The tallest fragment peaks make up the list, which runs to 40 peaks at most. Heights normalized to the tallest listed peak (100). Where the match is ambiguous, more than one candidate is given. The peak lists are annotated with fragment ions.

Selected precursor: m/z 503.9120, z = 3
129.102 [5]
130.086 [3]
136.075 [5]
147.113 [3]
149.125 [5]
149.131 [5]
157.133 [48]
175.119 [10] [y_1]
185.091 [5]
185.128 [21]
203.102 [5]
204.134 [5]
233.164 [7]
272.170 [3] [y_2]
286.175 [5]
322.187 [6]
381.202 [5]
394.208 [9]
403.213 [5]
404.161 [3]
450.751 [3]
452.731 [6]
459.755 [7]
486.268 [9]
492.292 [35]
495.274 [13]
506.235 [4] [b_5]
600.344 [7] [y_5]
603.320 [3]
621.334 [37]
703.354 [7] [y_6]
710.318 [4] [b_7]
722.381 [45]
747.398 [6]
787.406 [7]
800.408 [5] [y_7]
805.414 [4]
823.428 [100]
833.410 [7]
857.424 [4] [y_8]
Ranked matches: {"DHGPVFGPCSQLPR": 0.90}
Share of listed intensity explained: 9%
Bonds covered: 7 of 13
From protein: Retinaldehyde-binding protein 1 (RLBP1, P12271)
Protein positions: 29-42
Taxon: Homo sapiens

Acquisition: The sample was prepared from Homo sapiens. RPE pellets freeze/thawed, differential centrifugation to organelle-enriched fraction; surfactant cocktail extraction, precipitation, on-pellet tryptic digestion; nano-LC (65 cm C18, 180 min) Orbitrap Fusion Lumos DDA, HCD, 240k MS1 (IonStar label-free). Conditions of this sample: material: retinal pigment epithelium, organelle-enriched fraction; clinical group: early AMD (Minnesota Grading System stage 2). The proteins were cleaved with trypsin. Data were collected on Orbitrap Fusion Lumos.